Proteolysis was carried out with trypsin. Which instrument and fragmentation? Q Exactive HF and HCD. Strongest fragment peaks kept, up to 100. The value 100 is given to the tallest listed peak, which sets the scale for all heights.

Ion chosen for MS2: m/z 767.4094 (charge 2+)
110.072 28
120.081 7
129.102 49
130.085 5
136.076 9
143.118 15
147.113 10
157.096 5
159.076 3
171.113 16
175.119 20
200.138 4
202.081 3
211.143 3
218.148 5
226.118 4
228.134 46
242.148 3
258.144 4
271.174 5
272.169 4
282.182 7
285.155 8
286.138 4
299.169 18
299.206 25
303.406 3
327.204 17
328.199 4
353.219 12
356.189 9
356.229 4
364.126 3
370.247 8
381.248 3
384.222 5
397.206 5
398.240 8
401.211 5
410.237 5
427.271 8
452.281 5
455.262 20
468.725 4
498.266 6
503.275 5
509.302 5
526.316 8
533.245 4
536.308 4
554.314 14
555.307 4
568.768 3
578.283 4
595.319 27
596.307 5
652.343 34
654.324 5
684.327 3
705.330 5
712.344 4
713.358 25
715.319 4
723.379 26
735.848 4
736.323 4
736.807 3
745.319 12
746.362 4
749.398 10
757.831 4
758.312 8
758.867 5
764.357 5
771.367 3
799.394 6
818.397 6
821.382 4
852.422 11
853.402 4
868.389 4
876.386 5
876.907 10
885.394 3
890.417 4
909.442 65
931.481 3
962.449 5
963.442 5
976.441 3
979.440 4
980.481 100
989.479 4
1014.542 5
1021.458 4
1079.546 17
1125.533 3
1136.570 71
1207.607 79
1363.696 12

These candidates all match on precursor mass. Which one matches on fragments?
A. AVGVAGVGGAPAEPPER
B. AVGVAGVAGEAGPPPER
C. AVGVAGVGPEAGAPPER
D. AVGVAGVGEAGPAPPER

Pick B, AVGVAGVAGEAGPPPER. Looking at matched b and y ions, we get 13 for A, 18 for B, 13 for C and 14 for D.

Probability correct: 99%
Fragment matches: 175.119 -> y1 +R, 401.211 -> y3 +PE, 498.266 -> y4 +P, 595.319 -> y5 +P, 652.343 -> y6 +G, 723.379 -> y7 +A, 852.422 -> y8 +E, 909.442 -> y9 +G, 980.481 -> y10 +A, 1079.546 -> y11 +V, 1136.570 -> y12 +G, 1207.607 -> y13 +A, 1363.696 -> y15 +GV, 171.113 -> b2 +AV, 228.134 -> b3 +G, 327.204 -> b4 +V, 398.240 -> b5 +A, 455.262 -> b6 +G, 143.118 -> a2, 200.138 -> a3, 299.206 -> a4, 370.247 -> a5, 129.102 -> VG-CO internal, 157.096 -> VG internal, 226.118 -> AGP internal, 285.155 -> GVAG internal